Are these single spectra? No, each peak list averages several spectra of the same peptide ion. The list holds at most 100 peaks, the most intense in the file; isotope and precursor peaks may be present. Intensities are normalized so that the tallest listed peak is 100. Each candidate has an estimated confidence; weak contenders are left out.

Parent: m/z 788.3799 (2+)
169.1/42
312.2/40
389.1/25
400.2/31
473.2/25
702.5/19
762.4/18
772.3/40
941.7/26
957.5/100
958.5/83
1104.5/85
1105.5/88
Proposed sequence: TALWFWMNN[Deamidated]VHR - 0.50; alternatively TALWFWMN[Deamidated]NVHR - 0.40
Same sequence; the site is what is uncertain.
Protein: Endochitinase A (CHIA, P29022) | Location: 218-229
Peak labels for the first candidate:
312.2 → y2
957.5 → y7
1104.5 → y8
702.5 → y10 2+

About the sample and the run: This sample is of Zea mays origin. Fragmentation was done with HCD. Fragment tolerance: 0.5 m/z.